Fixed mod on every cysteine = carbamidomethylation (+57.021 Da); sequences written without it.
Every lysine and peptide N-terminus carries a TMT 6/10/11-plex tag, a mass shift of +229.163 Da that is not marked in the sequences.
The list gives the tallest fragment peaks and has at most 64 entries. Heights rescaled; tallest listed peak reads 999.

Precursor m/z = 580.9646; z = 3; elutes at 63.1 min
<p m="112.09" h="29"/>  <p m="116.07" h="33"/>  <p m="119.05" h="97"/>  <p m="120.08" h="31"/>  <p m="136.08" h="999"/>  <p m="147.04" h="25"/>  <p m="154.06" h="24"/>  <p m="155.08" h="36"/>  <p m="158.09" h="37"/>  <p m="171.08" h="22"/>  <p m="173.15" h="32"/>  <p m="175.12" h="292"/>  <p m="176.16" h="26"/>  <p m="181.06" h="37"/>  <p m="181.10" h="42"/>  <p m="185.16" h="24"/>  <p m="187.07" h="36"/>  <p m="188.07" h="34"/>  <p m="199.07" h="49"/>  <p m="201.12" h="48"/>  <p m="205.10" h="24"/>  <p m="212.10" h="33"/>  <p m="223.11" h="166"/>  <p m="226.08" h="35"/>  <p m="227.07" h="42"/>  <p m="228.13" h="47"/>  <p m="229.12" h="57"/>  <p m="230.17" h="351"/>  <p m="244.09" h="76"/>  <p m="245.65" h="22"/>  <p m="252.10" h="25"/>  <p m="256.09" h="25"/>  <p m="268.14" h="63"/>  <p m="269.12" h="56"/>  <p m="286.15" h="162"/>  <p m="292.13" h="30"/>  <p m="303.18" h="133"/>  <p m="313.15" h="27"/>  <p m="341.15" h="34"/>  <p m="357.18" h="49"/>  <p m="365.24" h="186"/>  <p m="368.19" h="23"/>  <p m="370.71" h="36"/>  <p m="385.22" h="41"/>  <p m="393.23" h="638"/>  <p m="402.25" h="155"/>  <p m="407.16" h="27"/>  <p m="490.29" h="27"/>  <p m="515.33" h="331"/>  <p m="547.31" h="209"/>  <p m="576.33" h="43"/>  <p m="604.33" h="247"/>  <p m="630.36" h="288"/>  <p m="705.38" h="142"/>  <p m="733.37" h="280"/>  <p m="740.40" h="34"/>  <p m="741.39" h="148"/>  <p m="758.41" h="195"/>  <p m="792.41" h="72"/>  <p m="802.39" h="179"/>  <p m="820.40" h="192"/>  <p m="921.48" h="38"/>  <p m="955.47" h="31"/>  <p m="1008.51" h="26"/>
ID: YPGGESYQDLVQR - firm
Modified residues: only the fixed ones
Chemical formula: C74[13C]4H118N19[15N]O25
Monoisotopic mass: 1739.8682 Da
Precursor mass error: +2.2 ppm
Explained intensity: 85%
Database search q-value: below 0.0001
Protein: 6-phosphofructo-2-kinase/fructose-2,6-bisphosphatase 2 (PFKFB2, O60825)
Measured neutral mass: 1739.872 Da
Residues whose order the peaks leave open: none
Matched peaks: y1 175.12, y2 303.18, y3 402.25, y4 515.33, y5 630.36, y6 758.41, y7 921.48, y8 1008.51, b1 393.23, b2 490.29, b3 547.31, b4 604.33, b5 733.37, b6 820.40, y1-NH3 158.09, y2-NH3 286.15, y3-NH3 385.22, y6-H2O 740.40, y6-NH3 741.39, y6-H2O^2+ 370.71, b6-H2O 802.39, a1 365.24, a4 576.33, a5 705.38, a6 792.41, int(PG) 155.08, int(GE) 187.07, int(DL-CO) 201.12, int(PGG) 212.10, int(VQ) 228.13, int(DL) 229.12, int(QD) 244.09, int(YQ) 292.13, int(PGGE) 341.15, int(QDL) 357.18, int(YQD) 407.16, R-NH3 immonium 112.09, Y immonium 136.08, whole tag 230.17

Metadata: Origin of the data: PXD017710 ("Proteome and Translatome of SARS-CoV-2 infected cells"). The sample was obtained from Homo sapiens. Recorded for this sample: run type: fraction series; material: cells; fraction: 2. Proteolysis was carried out with trypsin. For these measurements the instrument was Q Exactive HF and fragmentation was done by HCD.